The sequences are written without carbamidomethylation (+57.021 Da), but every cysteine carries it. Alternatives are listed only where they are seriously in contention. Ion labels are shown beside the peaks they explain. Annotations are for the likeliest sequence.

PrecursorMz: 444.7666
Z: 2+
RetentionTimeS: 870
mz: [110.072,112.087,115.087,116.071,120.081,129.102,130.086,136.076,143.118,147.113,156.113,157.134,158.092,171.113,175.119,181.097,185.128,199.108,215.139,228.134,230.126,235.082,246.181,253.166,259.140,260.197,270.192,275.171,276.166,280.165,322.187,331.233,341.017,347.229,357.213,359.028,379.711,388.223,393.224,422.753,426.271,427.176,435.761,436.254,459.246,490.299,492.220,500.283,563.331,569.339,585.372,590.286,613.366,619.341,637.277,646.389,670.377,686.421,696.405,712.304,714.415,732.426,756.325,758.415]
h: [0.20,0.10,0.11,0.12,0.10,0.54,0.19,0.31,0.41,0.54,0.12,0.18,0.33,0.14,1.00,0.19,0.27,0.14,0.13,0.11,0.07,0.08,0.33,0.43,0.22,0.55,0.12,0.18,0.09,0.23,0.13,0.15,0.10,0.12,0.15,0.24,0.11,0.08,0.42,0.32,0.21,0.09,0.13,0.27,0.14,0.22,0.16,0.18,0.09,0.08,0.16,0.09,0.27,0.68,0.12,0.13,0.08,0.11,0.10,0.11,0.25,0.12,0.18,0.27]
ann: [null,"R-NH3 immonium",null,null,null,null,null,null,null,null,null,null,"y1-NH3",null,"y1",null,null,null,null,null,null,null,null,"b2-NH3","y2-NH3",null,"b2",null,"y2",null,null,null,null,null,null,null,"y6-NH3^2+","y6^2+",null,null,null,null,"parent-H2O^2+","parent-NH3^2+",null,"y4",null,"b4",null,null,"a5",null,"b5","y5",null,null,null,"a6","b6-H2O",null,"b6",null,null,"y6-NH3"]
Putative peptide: LRETITR
Confidence in the match: 50%
Next best: LRETLTR (50%)
The sequence fits with Ile and with Leu.
Observed mass: 887.519 Da

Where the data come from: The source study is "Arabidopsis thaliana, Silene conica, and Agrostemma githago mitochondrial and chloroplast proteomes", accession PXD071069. The sample: organism: Arabidopsis thaliana; strain: Col-0; material: purified chloroplasts from rosette leaves; time: about 9 weeks after sowing; medium: potting mix, short day (10 h light); extract: PreOmics iST lysis, S-trap tryptic digest. The digest was prepared with trypsin. Instrument and fragmentation method: Q Exactive HF, HCD.